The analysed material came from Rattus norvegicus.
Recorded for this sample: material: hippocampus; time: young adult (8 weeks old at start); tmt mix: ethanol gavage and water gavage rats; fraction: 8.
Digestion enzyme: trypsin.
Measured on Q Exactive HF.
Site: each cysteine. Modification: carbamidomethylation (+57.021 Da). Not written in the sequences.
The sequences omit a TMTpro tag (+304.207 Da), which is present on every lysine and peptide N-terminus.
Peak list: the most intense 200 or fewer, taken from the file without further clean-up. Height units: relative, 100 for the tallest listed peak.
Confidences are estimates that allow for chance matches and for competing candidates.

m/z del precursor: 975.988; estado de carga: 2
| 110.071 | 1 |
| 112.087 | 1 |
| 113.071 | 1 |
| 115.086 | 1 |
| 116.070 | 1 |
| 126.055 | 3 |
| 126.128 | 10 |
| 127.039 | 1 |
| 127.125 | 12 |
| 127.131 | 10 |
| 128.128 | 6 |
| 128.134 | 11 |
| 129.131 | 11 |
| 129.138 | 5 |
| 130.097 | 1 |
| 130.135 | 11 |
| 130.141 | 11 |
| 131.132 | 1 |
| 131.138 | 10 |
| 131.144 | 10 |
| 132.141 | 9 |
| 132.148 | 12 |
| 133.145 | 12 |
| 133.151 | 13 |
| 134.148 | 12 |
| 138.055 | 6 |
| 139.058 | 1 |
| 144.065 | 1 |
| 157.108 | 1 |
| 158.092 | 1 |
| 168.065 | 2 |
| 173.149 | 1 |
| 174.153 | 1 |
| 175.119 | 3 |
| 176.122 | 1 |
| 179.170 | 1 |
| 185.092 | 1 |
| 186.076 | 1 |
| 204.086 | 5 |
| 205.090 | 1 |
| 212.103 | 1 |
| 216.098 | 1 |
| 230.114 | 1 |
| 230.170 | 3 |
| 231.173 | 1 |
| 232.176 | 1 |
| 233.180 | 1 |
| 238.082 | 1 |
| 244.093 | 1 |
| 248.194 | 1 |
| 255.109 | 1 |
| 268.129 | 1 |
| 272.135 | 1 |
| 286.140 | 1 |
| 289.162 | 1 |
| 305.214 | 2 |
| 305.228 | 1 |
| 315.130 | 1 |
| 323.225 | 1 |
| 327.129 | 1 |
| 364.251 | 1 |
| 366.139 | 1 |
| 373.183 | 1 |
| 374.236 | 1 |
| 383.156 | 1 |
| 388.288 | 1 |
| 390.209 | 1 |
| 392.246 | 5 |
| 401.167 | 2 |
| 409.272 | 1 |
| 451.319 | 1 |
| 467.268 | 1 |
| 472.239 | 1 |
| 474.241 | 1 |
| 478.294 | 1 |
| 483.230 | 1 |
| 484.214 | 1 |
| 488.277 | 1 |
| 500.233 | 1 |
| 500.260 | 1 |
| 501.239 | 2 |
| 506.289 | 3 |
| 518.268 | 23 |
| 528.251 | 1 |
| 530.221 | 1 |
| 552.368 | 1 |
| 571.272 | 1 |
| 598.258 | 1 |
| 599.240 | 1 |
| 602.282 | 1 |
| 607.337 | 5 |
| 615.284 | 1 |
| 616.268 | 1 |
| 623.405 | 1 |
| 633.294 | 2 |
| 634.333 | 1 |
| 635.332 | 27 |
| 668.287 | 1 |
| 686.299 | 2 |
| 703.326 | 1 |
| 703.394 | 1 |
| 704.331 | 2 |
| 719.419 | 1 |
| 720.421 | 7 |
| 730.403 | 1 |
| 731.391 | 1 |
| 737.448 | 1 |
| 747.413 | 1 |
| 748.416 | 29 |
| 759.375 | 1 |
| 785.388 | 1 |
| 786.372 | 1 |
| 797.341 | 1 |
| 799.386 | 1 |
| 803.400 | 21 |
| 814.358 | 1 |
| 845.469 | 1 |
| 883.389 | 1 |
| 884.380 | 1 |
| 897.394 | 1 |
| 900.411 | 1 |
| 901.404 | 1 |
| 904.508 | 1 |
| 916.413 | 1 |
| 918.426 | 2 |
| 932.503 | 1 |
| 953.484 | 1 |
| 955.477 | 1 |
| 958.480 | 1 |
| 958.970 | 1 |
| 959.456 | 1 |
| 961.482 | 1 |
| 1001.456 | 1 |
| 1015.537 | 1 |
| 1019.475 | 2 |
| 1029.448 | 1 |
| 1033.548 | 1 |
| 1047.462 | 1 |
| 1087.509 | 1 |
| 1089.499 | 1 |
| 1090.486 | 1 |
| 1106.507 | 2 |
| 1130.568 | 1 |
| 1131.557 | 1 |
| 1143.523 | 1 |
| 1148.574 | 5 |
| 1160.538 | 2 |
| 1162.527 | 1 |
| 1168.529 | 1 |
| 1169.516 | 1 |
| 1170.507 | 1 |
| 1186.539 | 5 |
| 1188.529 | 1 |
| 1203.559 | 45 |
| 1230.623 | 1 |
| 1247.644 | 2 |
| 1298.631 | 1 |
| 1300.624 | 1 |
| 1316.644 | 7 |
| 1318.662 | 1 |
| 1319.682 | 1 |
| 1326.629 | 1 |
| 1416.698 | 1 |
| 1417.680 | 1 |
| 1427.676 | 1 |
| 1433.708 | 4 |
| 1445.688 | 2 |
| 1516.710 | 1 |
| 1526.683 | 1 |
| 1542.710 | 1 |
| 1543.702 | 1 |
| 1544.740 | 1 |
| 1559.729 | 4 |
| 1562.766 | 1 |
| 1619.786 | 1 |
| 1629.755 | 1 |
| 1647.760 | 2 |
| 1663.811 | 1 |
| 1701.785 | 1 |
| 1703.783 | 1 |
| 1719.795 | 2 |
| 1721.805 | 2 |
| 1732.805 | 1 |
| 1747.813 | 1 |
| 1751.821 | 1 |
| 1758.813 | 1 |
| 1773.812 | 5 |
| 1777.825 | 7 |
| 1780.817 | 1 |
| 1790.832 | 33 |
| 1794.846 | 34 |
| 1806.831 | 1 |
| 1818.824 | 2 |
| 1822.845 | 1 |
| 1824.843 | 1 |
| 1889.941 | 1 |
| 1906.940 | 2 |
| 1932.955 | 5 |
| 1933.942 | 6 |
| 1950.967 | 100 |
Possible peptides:
* SNEIPSTDVADQTNR 99%
Elemental formula: C73[13C]7H132N22[15N]2O32
Theoretical neutral mass: 1949.9615 Da
Bond coverage: 14 of 14
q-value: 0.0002
Precursor neutral mass: 1949.961 Da
Identified fragments: 112.09 -> imm R-NH3, 126.13 -> reporter ion, 127.13 -> reporter ion, 127.13 -> reporter ion, 128.13 -> reporter ion, 128.13 -> reporter ion, 129.13 -> reporter ion, 129.14 -> reporter ion, 130.14 -> reporter ion, 130.14 -> reporter ion, 131.13 -> reporter ion, 131.14 -> reporter ion, 131.14 -> reporter ion, 132.14 -> reporter ion, 132.15 -> reporter ion, 133.15 -> reporter ion, 133.15 -> reporter ion, 134.15 -> reporter ion, 157.11 -> y(1)-H2O, 158.09 -> y(1)-NH3, 175.12 -> y(1), 176.12 -> y(1) isotope, 185.09 -> int. PS, 212.10 -> int. QT-H2O, 216.10 -> int. TN, 230.11 -> int. QT, 244.09 -> int. NE, 268.13 -> int. PST-H2O, 272.14 -> y(2)-NH3, 286.14 -> int. PST, 289.16 -> y(2), 305.21 -> tag ion, 315.13 -> int. ADQ, 364.25 -> a(1), 373.18 -> y(3)-NH3, 390.21 -> y(3), 392.25 -> b(1), 401.17 -> int. PSTD, 478.29 -> a(2), 488.28 -> b(2)-H2O, 500.23 -> int. PSTDV, 500.26 -> y(4)-H2O, 501.24 -> y(4)-NH3, 506.29 -> b(2), 518.27 -> y(4), 571.27 -> int. PSTDVA, 602.28 -> y(11)(2+), 607.34 -> a(3), 615.28 -> y(5)-H2O, 616.27 -> y(5)-NH3, 633.29 -> y(5), 635.33 -> b(3), 704.33 -> y(6), 720.42 -> a(4), 730.40 -> b(4)-H2O, 731.39 -> b(4)-NH3, 748.42 -> b(4), 785.39 -> y(7)-H2O, 786.37 -> y(7)-NH3, 803.40 -> y(7), 845.47 -> b(5), 900.41 -> y(8)-H2O, 901.40 -> y(8)-NH3, 904.51 -> a(6), 918.43 -> y(8), 932.50 -> b(6), 1001.46 -> y(9)-H2O, 1015.54 -> b(7)-H2O, 1019.48 -> y(9), 1033.55 -> b(7), 1106.51 -> y(10), 1130.57 -> b(8)-H2O, 1131.56 -> b(8)-NH3, 1148.57 -> b(8), 1186.54 -> y(11)-NH3, 1203.56 -> y(11), 1230.62 -> b(9)-NH3, 1247.64 -> b(9), 1298.63 -> y(12)-H2O, 1316.64 -> y(12), 1427.68 -> y(13)-H2O, 1433.71 -> b(11), 1445.69 -> y(13), 1542.71 -> y(14)-NH3, 1543.70 -> y(14)-NH3 isotope, 1544.74 -> b(12)-NH3, 1559.73 -> y(14), 1950.97 -> parent